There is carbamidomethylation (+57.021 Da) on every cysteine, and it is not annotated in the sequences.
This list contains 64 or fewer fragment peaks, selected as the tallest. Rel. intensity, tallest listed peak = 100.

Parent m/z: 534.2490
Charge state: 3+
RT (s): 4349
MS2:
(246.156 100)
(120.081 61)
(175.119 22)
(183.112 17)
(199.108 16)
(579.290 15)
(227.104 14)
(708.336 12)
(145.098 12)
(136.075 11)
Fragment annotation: 175.12 [y1 +R]; 246.16 [y2 +A]; 579.29 [y5 +FAD]; 708.34 [y6 +E]; 183.11 [b2-H2O]; 199.11 [int(TP)]; 227.10 [int(PE)]; 120.08 [Imm-F]
Ranking:
- VTEFMSTPEFADAR, 0.90
Elemental formula: C70H105N17O24S | Calculated mass: 1599.7239 Da | Mass error: +0.8 ppm | Intensity explained: 92% | Cleavages seen: 4 of 13

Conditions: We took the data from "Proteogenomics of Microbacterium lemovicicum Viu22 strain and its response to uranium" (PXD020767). Biological source: Microbacterium sp. LEw-1055. The sample: strain: Viu22. Proteins were digested with trypsin. Spectra were acquired on Q Exactive HF.